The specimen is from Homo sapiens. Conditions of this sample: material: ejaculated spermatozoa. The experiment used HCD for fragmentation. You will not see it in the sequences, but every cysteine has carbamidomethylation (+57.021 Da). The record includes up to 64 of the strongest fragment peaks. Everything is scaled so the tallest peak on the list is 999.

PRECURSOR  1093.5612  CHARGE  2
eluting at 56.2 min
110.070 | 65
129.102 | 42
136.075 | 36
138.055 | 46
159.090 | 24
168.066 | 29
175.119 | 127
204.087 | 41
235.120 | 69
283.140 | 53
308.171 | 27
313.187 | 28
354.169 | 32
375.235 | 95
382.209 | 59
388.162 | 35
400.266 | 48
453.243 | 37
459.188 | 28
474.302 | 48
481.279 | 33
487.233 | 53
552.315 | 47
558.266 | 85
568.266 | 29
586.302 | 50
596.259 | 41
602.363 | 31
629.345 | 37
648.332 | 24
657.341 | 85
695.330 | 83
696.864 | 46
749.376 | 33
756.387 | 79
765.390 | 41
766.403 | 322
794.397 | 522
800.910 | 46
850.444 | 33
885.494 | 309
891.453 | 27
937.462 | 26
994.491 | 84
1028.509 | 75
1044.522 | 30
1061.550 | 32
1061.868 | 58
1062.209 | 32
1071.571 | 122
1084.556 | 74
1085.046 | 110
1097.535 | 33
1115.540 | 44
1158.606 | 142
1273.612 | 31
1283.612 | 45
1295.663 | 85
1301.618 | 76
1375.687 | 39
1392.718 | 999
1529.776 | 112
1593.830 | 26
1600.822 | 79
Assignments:
m/z 175.119: y1
m/z 375.235: y3
m/z 474.302: y4
m/z 602.363: y5
m/z 885.494: y7
m/z 1071.571: y8
m/z 1158.606: y9
m/z 1295.663: y10
m/z 648.332: y10 2+
m/z 1392.718: y11
m/z 696.864: y11 2+
m/z 1529.776: y12
m/z 765.390: y12 2+
m/z 1600.822: y13
m/z 800.910: y13 2+
m/z 850.444: y14 2+
m/z 487.233: b5
m/z 586.302: b6
m/z 657.341: b7
m/z 794.397: b8
m/z 891.453: b9
m/z 1028.509: b10
m/z 1115.540: b11
m/z 1301.618: b12
m/z 1375.687: y11-NH3
m/z 756.387: y12-H2O 2+
m/z 1097.535: b11-H2O
m/z 1283.612: b12-H2O
m/z 629.345: a7
m/z 766.403: a8
m/z 1084.556: p-H2O 2+
m/z 1085.046: p-NH3 2+
m/z 235.120: internal-HP
m/z 308.171: internal-VAH
m/z 388.162: internal-GCVA
m/z 110.070: immonium H
m/z 159.090: immonium W
Potential peptides:
* IVGGCVAHPHSWPWQVSLR, 99%
Modified residues: only the fixed ones; Formula: C100H148N30O24S; Precursor mass error: +3.4 ppm; Share of listed intensity explained: 79%; Neutral mass: 2185.108 Da